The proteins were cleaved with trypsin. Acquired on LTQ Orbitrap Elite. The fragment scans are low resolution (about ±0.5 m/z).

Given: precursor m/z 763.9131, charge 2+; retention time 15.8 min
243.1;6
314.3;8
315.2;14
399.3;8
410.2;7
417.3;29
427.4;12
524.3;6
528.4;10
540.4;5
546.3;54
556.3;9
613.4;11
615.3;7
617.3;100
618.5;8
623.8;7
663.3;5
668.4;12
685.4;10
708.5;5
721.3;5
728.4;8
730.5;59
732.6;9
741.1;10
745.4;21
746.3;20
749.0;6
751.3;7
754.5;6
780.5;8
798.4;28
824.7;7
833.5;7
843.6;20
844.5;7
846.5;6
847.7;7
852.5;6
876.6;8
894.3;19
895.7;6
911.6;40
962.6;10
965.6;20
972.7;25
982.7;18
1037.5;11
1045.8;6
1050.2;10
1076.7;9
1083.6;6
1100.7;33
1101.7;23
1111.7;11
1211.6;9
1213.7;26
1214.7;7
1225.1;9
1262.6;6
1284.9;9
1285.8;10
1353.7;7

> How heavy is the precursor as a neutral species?
The expression (m/z − 1.00728) × 2 evaluates to 1525.812 Da.

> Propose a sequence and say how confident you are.
NQALQELIAELER
P(correct): 99%

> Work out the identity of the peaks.
ion	m/z
b2	243.1
b3	314.3
b4-17	410.2
y3	417.3
b4	427.4
y4-18	528.4
y4	546.3
y5	617.3
y5+i	618.5
y6	730.5
b7-17	780.5
y7	843.6
y7+i	844.5
y8	972.7
y9-17	1083.6
y9	1100.7
y9+i	1101.7
y10	1213.7
y10+i	1214.7
y11	1284.9

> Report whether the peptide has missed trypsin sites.
Zero.

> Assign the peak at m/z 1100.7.
m/z 1100.7 = y9; the last 9 residues (QELIAELER), charge 1+.

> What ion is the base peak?
m/z 617.3 represents y5, namely the last 5 residues (AELER), charge 1+.